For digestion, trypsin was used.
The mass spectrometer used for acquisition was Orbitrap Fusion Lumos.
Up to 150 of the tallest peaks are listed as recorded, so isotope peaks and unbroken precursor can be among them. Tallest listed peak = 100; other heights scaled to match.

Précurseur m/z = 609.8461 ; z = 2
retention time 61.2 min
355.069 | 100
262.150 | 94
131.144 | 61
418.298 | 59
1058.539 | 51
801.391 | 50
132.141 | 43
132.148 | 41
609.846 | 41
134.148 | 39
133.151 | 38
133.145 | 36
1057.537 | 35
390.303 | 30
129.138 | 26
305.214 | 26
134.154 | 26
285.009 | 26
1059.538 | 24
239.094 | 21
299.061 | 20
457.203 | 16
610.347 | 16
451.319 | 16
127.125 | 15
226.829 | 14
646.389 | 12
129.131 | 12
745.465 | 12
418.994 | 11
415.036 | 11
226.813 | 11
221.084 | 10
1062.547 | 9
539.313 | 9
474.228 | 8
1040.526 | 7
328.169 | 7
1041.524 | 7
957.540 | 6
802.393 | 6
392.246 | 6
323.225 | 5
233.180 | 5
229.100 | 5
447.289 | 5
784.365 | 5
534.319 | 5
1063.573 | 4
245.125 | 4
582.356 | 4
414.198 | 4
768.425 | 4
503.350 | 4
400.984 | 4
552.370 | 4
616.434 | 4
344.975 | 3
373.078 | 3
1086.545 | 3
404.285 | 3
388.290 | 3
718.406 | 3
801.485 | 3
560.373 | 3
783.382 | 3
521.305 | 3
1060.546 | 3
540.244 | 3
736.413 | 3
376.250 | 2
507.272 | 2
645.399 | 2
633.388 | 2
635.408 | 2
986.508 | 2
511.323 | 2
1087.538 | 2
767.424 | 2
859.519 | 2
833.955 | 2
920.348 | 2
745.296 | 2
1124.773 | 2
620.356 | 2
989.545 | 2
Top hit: (+304.21)-IPMVPDSR, probability 90%
Modifications: a TMTpro tag on the N-terminus | Precursor error: +1.1 ppm | Bonds covered: 4 of 7 | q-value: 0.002 | Observed mass: 1217.678 Da
Fragment annotation:
262.150 → y2
131.144 → reporter
418.298 → b1
801.391 → y7
132.141 → reporter
132.148 → reporter
609.846 → prec²⁺
134.148 → reporter
133.151 → reporter
133.145 → reporter
390.303 → a1
129.138 → reporter
305.214 → cleaved tag
134.154 → reporter
457.203 → y4-NH3
610.347 → prec²⁺ 13C
127.125 → reporter
646.389 → b3
129.131 → reporter
745.465 → b4
474.228 → y4
328.169 → int(PMV)
957.540 → b6
802.393 → y7 13C
784.365 → y7-NH3
245.125 → y2-NH3
783.382 → y7-H2O
540.244 → int(PMVPD)